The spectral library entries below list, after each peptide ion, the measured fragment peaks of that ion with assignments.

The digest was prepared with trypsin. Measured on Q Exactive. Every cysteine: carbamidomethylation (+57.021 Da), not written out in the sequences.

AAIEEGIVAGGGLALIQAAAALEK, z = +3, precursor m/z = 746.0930
101.07	15	immonium Q
115.09	11	a2
116.13	8	?
120.08	100	?
129.10	48	y1-H2O
130.09	15	y1-NH3
136.08	17	?
143.08	21	b2
143.12	8	int GI-CO
145.97	8	?
147.11	18	y1
157.13	28	int AI-CO
171.11	11	int GI
175.12	19	?
183.15	11	?
185.13	21	int AI
199.18	14	?
200.10	11	int QA
201.12	18	?
211.14	14	?
214.12	23	int AAA
228.13	13	int VAG
239.71	9	?
240.13	10	?
243.11	10	int AGGG
243.13	15	int IE
256.17	18	b3
258.15	20	y2-H2O
259.09	9	int EE
271.14	9	int QAA
276.16	16	y2
285.16	31	int VAGG
325.15	16	?
328.20	13	?
342.18	13	int QAAA
356.11	10	?
385.21	14	b4
389.24	33	y3
396.19	17	?
429.20	11	int IEEG
455.26	14	?
460.28	41	y4
509.26	11	?
526.30	13	?
531.31	37	y5
553.25	13	?
571.27	19	b6
594.05	11	?
602.35	55	y6
656.36	14	y7-NH3
673.39	52	y7
684.35	19	b7
783.43	37	b8
784.42	45	y8-NH3
801.45	63	y8
914.53	79	y9
947.98	16	?
955.48	14	?
1025.53	16	b12
1027.60	14	?
Confidence: 0.99

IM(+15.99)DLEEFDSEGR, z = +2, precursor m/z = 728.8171
102.06	13	immonium E
120.08	14	immonium F
129.10	28	?
136.08	41	?
147.11	16	?
173.09	8	?
175.12	31	y1
180.10	100	?
180.12	7	?
180.14	8	?
201.09	10	?
201.12	11	?
222.16	7	?
232.14	15	y2
263.07	13	int M(+15.99)D
351.96	8	?
376.15	33	b3
443.88	23	?
448.21	39	y4
563.24	10	y5
627.25	10	?
839.35	34	y7
968.39	24	y8
1196.49	40	y10
Confidence: 0.99